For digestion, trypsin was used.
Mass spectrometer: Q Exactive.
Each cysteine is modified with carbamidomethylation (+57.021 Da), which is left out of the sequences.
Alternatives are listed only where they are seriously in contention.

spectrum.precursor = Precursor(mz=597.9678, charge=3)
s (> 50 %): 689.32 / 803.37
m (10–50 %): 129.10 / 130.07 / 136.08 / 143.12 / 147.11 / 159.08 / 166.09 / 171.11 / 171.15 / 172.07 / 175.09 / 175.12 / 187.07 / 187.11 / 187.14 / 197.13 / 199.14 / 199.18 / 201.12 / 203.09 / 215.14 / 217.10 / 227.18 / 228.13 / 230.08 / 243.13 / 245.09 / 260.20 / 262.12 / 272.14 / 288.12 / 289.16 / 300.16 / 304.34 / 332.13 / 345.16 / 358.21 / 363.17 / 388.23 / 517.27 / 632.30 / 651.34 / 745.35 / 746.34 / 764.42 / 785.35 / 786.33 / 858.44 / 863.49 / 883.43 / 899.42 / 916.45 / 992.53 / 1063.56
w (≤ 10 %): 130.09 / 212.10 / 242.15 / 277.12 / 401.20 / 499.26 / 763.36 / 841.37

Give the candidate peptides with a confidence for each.
FNTLTGELLNGDEVNR
Confidence: very high

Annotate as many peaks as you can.
mz,ion
175.12,y_1
289.16,y_2
388.23,y_3
517.27,y_4
632.30,y_5
689.32,y_6
803.37,y_7
916.45,y_8
262.12,b_2
363.17,b_3
763.36,b_7
272.14,y_2-17
499.26,y_4-18
785.35,y_7-18
786.33,y_7-17
899.42,y_8-17
245.09,b_2-17
345.16,b_3-18
745.35,b_7-18
746.34,b_7-17
858.44,b_8-18
159.08,int TG
172.07,int NG
187.07,int GE
187.14,int TL-28
197.13,int TL-18
199.18,int LL-28
215.14,int TL
227.18,int LL
228.13,int LN
243.13,int EL
288.12,int TGE
300.16,int GEL
401.20,int LTGE

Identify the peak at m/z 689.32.
The signal at m/z 689.32 is annotated y_6: the last 6 residues (GDEVNR), charge 1+.

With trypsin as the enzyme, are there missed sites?
No site was missed.

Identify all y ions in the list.
y1, y2, y3, y4, y5, y6, y7 and y8.